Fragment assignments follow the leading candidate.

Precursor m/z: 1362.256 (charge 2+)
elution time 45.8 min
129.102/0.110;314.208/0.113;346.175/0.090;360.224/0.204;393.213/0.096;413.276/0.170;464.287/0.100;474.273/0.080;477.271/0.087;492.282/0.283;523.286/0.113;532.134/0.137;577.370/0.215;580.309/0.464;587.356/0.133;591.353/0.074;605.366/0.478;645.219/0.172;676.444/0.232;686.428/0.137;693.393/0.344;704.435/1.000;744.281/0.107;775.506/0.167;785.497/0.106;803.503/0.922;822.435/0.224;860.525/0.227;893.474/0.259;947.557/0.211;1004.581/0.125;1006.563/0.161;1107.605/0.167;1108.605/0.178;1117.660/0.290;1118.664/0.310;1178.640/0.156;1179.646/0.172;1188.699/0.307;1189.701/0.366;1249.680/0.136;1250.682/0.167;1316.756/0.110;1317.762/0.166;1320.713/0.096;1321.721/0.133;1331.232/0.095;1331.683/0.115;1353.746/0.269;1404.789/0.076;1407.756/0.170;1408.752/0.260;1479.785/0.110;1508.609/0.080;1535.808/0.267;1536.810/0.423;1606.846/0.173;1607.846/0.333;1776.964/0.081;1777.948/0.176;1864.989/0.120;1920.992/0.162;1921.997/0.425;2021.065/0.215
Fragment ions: y1-H2O at 129.102 | int TVL at 314.208 | y3 at 360.224 | b3 at 393.213 | int TVLV at 413.276 | a4 at 464.287 | b4-H2O at 474.273 | int YTVL at 477.271 | b4 at 492.282 | y4 at 523.286 | a5 at 577.370 | y5 at 580.309 | b5-H2O at 587.356 | b5 at 605.366 | a6 at 676.444 | b6-H2O at 686.428 | y6 at 693.393 | b6 at 704.435 | a7 at 775.506 | b7-H2O at 785.497 | b7 at 803.503 | y7 at 822.435 | b8 at 860.525 | y8 at 893.474 | b9 at 947.557 | b10 at 1004.581 | y9 at 1006.563 | y10 at 1107.605 | y10 13C at 1108.605 | b11 at 1117.660 | b11 13C at 1118.664 | y11 at 1178.640 | y11 13C at 1179.646 | b12 at 1188.699 | b12 13C at 1189.701 | y12 at 1249.680 | y12 13C at 1250.682 | b14 at 1316.756 | b14 13C at 1317.762 | y13 at 1320.713 | y13 13C at 1321.721 | parent-NH3(2+) at 1353.746 | y14 at 1407.756 | y14 13C at 1408.752 | y16 at 1535.808 | y16 13C at 1536.810 | y17 at 1606.846 | y17 13C at 1607.846 | y19 at 1776.964 | y21 at 1920.992
Best match: KYTVLVVGSGLAGASAAATLAELGYNVK
Reliability: high
Mods: none
Monoisotopic mass: 2722.4905 Da
Explained intensity: 85%
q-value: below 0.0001
Protein match: succinate dehydrogenase (Amuc_0985, B2UQS9)
Location: 41-68
Observed mass: 2722.497 Da

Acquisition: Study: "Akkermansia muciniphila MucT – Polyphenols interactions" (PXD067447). Derived from Akkermansia muciniphila ATCC BAA-835. Proteins were proteolysed with trypsin. How were the spectra acquired? On Orbitrap Exploris 480, using HCD.